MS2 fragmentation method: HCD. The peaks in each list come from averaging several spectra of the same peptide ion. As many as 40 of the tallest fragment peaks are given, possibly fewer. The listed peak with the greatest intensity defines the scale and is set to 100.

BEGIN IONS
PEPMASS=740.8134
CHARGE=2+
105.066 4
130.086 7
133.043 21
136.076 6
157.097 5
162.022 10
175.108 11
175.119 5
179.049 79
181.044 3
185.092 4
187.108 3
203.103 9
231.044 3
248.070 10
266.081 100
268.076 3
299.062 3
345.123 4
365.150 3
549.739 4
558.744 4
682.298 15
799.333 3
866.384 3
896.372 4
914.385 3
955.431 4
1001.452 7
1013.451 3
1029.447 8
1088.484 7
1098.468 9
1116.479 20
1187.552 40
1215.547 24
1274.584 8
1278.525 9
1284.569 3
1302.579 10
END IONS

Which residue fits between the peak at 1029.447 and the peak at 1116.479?
A residue mass of 87.032, that of serine (S), matches the observed gap of 87.032.

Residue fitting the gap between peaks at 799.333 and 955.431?
The match is arginine (R): gap 156.098, residue mass 156.101.

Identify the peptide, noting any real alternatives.
TTC[+57.0215]YRPSYSVSC[+57.0215] (near certain)

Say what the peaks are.
ion	m/z
y(2)	266.081
y(1)	179.049
a(10)	1187.552
b(10)	1215.547
immonium C(cam)	133.043
b(9)	1116.479
b(5)	682.298
a(2)	175.108
y(2)-18	248.070
b(11)	1302.579
y(10)	1278.525
b(9)-18	1098.468
b(2)	203.103
b(8)	1029.447
a(11)	1274.584
a(9)	1088.484
a(8)	1001.452
immonium Y	136.076
b(9)-18^2	549.739
y(8)	955.431
b(2)-18	185.092
b(9)^2	558.744
b(3)-18	345.123
b(7)	866.384
y(3)	365.150
internal-SV	187.108
b(11)-18	1284.569
y(7)	799.333

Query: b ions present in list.
b2, b5, b7, b8, b9, b10 and b11.

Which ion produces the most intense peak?
The signal at m/z 266.081 corresponds to y(2), namely the last 2 residues (SC), charge 1+.

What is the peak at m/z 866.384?
Assignment for m/z 866.384: b(7), i.e. the first 7 residues (TTCYRPS), charge 1+.